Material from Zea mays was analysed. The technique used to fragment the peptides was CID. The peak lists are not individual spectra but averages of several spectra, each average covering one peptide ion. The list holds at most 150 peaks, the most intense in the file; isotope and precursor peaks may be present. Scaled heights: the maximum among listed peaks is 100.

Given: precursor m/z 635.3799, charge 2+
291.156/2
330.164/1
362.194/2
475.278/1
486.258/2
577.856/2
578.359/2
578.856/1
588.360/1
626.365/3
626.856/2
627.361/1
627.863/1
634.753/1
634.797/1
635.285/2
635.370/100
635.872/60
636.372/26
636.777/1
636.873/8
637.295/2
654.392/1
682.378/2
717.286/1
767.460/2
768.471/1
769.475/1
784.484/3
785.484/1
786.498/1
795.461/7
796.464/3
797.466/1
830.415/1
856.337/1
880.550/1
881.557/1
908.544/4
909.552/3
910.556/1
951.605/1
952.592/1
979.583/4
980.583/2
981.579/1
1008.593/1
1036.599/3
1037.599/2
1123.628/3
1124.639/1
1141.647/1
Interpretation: DITRPVILAGSK - 0.99
Molecular formula: C56H100N16O17
Calculated monoisotopic mass: 1268.7452 Da
Explained intensity: 96%
Marked peaks:
| m/z | ion |
|---|---|
| 291.156 | y3 |
| 330.164 | b3 |
| 362.194 | y4 |
| 475.278 | y5 |
| 486.258 | b4 |
| 577.856 | y11++ |
| 578.359 | y11++ 13C |
| 578.856 | y11++ 13C2 |
| 588.360 | y6 |
| 626.365 | precursor-H2O++ |
| 626.856 | precursor-NH3++ |
| 627.361 | precursor-NH3++ 13C |
| 627.863 | precursor-NH3++ 13C2 |
| 635.370 | precursor++ |
| 635.872 | precursor++ 13C |
| 636.372 | precursor++ 13C2 |
| 636.873 | precursor++ 13C3 |
| 654.392 | a6 |
| 682.378 | b6 |
| 767.460 | y8-NH3 |
| 768.471 | y8-NH3 13C |
| 769.475 | y8-NH3 13C2 |
| 784.484 | y8 |
| 785.484 | y8 13C |
| 786.498 | y8 13C2 |
| 795.461 | b7 |
| 796.464 | b7 13C |
| 797.466 | b7 13C2 |
| 880.550 | a8 |
| 881.557 | a8 13C |
| 908.544 | b8 |
| 909.552 | b8 13C |
| 910.556 | b8 13C2 |
| 979.583 | b9 |
| 980.583 | b9 13C |
| 981.579 | b9 13C2 |
| 1008.593 | a10 |
| 1036.599 | b10 |
| 1037.599 | b10 13C |
| 1123.628 | b11 |
| 1124.639 | b11 13C |